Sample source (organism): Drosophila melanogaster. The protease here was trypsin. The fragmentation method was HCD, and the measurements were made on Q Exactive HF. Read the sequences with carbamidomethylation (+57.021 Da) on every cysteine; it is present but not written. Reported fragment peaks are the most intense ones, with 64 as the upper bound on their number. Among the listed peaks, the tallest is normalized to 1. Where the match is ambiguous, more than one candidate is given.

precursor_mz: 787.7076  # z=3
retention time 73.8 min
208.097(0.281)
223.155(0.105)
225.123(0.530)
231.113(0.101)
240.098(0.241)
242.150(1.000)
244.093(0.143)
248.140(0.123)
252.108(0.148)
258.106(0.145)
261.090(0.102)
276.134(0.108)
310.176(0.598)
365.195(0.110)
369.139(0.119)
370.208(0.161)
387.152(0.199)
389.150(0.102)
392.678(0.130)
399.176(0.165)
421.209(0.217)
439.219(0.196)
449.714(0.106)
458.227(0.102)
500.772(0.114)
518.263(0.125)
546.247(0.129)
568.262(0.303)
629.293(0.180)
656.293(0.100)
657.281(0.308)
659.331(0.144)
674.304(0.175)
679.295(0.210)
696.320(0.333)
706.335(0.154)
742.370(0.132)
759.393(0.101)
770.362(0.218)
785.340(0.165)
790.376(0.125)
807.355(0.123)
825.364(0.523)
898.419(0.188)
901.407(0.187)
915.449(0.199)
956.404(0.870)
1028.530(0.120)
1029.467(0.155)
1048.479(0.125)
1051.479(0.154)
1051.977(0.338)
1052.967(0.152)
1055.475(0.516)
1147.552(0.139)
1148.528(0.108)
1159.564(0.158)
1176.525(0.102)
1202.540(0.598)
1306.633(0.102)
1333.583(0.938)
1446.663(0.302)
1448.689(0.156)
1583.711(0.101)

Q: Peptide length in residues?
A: 18 amino acid residues.

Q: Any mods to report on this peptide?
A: Modifications to report: none.

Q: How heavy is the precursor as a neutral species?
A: The value is 2360.101 Da, the product of (m/z − 1.00728) and 3.

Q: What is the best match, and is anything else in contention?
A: LQQFFNHIMFVMEQEEYK - 99%

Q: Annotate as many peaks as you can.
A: y2 310.176, y3 439.219, y4 568.262, y5 696.320, y6 825.364, y7 956.404, y8 1055.475, y9 1202.540, y10 1333.583, y11 1446.663, y12 1583.711, b2 242.150, b3 370.208, b7 915.449, b7^2 458.227, b8 1028.530, b9 1159.564, b10 1306.633, y3-H2O 421.209, y5-NH3 679.295, y6-H2O 807.355, y16-H2O^2 1051.479, y16-NH3^2 1051.977, b2-NH3 225.123, b7-NH3 898.419, b7-NH3^2 449.714, internal-QF-CO 248.140, internal-NH 252.108, internal-ME 261.090, internal-QF 276.134, internal-NHI 365.195, internal-EQE-H2O 369.139, internal-EQE 387.152, internal-MEQ 389.150, internal-FNH 399.176, internal-FFNH 546.247

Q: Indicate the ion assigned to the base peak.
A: m/z 242.150 is labelled b2, which refers to the first 2 residues (LQ), charge 1+.

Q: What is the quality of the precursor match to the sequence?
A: The theoretical m/z is 787.7063, which gives an error of +1.7 ppm.

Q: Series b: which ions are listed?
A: b2, b3, b7, b8, b9 and b10.